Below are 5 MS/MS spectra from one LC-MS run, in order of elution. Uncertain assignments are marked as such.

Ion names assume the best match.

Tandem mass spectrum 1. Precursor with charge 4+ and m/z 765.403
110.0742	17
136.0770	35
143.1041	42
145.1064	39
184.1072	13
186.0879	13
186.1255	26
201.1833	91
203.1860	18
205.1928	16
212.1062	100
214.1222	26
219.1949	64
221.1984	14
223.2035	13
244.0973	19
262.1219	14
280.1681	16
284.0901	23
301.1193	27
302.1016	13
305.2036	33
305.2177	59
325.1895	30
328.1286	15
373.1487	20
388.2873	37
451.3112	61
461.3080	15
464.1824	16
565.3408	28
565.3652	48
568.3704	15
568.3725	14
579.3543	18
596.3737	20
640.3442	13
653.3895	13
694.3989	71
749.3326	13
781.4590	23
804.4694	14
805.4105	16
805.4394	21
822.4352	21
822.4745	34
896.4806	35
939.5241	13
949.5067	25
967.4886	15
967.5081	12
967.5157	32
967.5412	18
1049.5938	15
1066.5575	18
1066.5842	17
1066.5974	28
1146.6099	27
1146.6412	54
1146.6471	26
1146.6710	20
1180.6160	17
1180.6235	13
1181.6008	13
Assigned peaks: Imm-Y 136.0770, PNI internal 325.1895, y1+ 451.3112, y2+ 565.3652, a2+ 568.3725, b2-NH3+ 579.3543, b2+ 596.3737, b9++ 640.3442, b3+ 653.3895, y3+ 694.3989, b4+ 781.4590, y4-NH3+ 805.4394, y4+ 822.4745, b5+ 896.4806, a6+ 939.5241, b6-H2O+ 949.5067, b6+ 967.5157, y6+ 1049.5938, b7+ 1066.5842, y7+ 1146.6412, b8+ 1180.6235
Peptide: K(+304.21)YGQDAVNVGDEGGFAPNIQENK(+304.21)
Confidence: 0.99
Alternative assignments: none
PTMs: an iTRAQ 8-plex tag on K1 and an iTRAQ 8-plex tag on K23
Calculated mass: 3057.5617 Da
Intensity explained: 36%
Bonds covered: 14 of 22
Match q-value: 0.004
Precursor neutral mass: 3057.583 Da
Residues the ladder does not order: K1-Y2, G10-A16, N18-I19

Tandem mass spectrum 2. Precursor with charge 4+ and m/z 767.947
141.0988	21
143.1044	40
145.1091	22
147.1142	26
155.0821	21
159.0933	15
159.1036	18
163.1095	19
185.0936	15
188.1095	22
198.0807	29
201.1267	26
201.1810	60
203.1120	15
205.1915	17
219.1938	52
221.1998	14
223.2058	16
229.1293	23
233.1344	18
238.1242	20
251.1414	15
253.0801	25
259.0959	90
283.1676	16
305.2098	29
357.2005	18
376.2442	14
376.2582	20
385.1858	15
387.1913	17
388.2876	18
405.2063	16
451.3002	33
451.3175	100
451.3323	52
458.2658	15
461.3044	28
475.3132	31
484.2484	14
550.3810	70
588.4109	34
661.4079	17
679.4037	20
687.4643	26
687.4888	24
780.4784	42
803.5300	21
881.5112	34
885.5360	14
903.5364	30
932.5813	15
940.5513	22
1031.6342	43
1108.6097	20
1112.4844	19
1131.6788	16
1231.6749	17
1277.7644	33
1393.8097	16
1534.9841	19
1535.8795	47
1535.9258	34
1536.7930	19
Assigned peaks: a2+ 201.1267, tag ion 305.2098, PGMV internal 385.1858, b4+ 387.1913, y1+ 451.3175, y2+ 550.3810, y3-H2O+ 661.4079, y4+ 780.4784, y5+ 881.5112, b7+ 1031.6342
Peptide: VETGVLK(+304.21)PGMVVTFGPTGLTTEVK(+304.21)
Confidence: 0.90
Alternative assignments: none
PTMs: an iTRAQ 8-plex tag on K7 and an iTRAQ 8-plex tag on K24
Calculated mass: 3067.7453 Da
Intensity explained: 23%
Bonds covered: 6 of 23
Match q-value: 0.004
Precursor neutral mass: 3067.759 Da
Residues the ladder does not order: V1-G4, V5-K7, P8-L19, T21-E22

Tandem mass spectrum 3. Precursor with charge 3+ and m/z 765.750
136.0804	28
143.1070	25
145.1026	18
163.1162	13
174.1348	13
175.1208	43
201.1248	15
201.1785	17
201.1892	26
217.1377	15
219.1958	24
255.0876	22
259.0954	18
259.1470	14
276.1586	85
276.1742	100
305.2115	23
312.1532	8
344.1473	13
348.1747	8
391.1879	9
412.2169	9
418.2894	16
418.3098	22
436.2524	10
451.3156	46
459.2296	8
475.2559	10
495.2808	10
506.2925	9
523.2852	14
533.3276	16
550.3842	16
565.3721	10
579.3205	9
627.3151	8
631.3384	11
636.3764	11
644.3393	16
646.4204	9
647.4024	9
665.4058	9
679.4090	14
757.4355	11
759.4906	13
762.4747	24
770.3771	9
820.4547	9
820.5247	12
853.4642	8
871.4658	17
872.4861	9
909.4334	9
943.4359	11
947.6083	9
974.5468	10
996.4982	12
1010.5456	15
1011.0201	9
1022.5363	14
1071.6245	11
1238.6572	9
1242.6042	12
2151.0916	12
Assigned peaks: y1+ 175.1208, tag ion 305.2115, y3+ 391.1879, b1+ 418.2894, b2+ 565.3721, y6-NH3+ 627.3151, y6+ 644.3393, b3+ 679.4090, y8-H2O+ 853.4642, y8+ 871.4658
Peptide: (+304.21)-IFNVLGEPIDNLGPVDTR with a sodium ion in place of a proton (+21.982 Da); the site is not settled
Confidence: 0.40
Alternative assignments: none
Precursor neutral mass: 2294.228 Da

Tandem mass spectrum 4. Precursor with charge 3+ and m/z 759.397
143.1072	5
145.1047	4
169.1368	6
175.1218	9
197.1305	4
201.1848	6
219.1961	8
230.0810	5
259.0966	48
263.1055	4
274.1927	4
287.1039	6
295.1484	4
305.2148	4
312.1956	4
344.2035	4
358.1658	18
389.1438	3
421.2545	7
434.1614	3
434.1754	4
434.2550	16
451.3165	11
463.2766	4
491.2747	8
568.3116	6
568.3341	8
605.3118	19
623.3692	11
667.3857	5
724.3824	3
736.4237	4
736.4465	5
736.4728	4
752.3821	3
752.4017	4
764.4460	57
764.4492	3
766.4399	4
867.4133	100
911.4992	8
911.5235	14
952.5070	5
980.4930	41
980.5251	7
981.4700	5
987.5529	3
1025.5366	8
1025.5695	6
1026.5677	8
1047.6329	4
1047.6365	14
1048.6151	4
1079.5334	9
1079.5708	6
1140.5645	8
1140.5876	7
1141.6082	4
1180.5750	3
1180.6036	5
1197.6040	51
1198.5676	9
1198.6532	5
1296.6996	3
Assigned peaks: y1+ 175.1218, PV internal 197.1305, y2+ 274.1927, tag ion 305.2148, y3+ 421.2545, b1+ 434.2550, a2+ 463.2766, b2+ 491.2747, y4+ 568.3341, b3+ 605.3118, y5+ 667.3857, b4+ 752.3821, y6+ 764.4460, b5+ 867.4133, y7+ 911.5235, a6+ 952.5070, b6+ 980.4930, y8+ 1025.5695, b7+ 1079.5708, y9+ 1140.5876, y10-NH3+ 1180.5750, y10+ 1197.6040
Peptide: (+304.21)-EGNFDLVGN(+0.98)NFPVFFVR
Confidence: 0.75
Alternative assignments: (+304.21)-EGNFDLVGNN(+0.98)FPVFFVR (0.25)
Too few site-determining ions to place the modification firmly.
Precursor neutral mass: 2275.169 Da

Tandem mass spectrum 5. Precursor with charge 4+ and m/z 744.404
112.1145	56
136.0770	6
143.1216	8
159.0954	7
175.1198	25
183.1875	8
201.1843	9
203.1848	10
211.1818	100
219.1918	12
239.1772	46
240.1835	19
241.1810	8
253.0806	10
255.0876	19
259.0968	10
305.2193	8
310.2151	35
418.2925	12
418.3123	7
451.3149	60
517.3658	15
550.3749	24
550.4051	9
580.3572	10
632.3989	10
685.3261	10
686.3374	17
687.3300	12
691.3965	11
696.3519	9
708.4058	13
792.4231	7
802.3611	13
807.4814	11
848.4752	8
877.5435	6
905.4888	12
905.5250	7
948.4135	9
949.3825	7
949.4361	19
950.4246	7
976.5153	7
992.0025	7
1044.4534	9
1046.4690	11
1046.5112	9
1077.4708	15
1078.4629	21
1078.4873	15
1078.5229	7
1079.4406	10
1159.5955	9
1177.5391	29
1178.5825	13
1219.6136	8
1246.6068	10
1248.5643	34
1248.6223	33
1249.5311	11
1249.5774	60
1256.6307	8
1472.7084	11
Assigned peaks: b1+ 418.2925, y1+ 451.3149, b2+ 517.3658, y2+ 580.3572, b3+ 632.3989, y3-NH3+ 691.3965, y3+ 708.4058, y4+ 807.4814, b5+ 848.4752, b6+ 905.4888, b7+ 976.5153, b10+ 1219.6136
Peptide: (+304.21)-LVDTN(+0.98)GAGDAFVGGFLSQLVQEK(+304.21)
Confidence: 0.95
Alternative assignments: none
PTMs: an iTRAQ 8-plex tag on the N-terminus, deamidation on N5 and an iTRAQ 8-plex tag on K23
Calculated mass: 2973.5909 Da
Intensity explained: 17%
Bonds covered: 11 of 22
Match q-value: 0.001
Precursor neutral mass: 2973.587 Da
Residues the ladder does not order: T4-N5, G8-A10, F11-L19

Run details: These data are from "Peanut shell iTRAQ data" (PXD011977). The sample derives from Arachis hypogaea. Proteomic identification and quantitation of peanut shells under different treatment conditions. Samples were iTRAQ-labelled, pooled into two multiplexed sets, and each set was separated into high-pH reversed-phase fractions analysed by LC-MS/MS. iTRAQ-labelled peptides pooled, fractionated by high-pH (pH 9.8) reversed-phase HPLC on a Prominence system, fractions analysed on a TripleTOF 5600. Experimental condition: run type: fraction series; material: shell; extract: high-pH reversed-phase peptide fraction; itraq channels: mixed treatment conditions. Proteins were subjected to digestion with trypsin. Note that the instrument was TripleTOF 5600.